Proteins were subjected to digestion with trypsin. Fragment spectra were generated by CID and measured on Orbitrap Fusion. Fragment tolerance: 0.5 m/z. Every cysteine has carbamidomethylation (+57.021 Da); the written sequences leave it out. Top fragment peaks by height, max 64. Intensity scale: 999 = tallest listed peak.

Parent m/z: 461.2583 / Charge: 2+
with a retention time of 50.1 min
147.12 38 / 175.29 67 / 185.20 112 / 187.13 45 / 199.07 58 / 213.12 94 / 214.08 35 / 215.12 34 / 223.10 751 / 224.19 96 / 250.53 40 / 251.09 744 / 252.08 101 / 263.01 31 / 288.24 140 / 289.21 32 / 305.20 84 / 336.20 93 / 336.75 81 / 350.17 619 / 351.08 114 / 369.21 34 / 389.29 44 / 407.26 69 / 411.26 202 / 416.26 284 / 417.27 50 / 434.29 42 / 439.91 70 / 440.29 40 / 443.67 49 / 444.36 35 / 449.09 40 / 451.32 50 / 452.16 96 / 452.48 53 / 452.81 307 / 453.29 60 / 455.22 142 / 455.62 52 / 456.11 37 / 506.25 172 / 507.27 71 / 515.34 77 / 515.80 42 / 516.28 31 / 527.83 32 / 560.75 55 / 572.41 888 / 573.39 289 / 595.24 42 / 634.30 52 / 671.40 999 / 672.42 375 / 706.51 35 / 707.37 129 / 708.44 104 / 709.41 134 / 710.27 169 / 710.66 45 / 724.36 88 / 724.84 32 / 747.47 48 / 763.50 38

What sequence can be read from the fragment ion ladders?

The precursor ion at m/z 461.2583 carries charge 2+, so its neutral mass is 920.502 Da.

y series, read from the C-terminus, starting from water plus a proton (19.018):
y2 288.24: +269.22 = a gap, perhaps L/I + R
y3 416.26: +128.02 = K/Q
y4 515.34: +99.08 = V
y5 572.41: +57.07 = G
y6 671.40: +98.99 = V
From: last y ion; to: whole peptide (MH+); difference: 250.11 = a gap, perhaps H + L/I, or S + Y

b series read N-terminus first; origin at a proton (1.007):
b2 251.09: +250.08 = a gap, perhaps H + L/I, or S + Y
b3 350.17: +99.08 = V
b4 407.26: +57.09 = G
b5 506.25: +98.99 = V
b6 634.30: +128.05 = K/Q
b7 747.47: +113.17 = L/I
The last b ion falls 156.03 short of MH+ minus water, which corresponds to R

These singly charged ions give only part of the sequence: {250.08}VGV(K/Q)LR. I and L are not distinguished.

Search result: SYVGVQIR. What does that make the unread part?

Gap 250.08 -> SY (250.095)
Whole peptide: calculated 920.508 Da, measured 920.502.

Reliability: 0.99
Assigned peaks: [(288.24, "y2"), (416.26, "y3"), (515.34, "y4"), (572.41, "y5"), (671.40, "y6"), (336.20, "y6²⁺"), (251.09, "b2"), (350.17, "b3"), (407.26, "b4"), (506.25, "b5"), (634.30, "b6"), (747.47, "b7"), (223.10, "a2"), (452.16, "precursor-H2O²⁺"), (351.08, "b3+i"), (417.27, "y3+i"), (507.27, "b5+i"), (573.39, "y5+i"), (672.42, "y6+i")]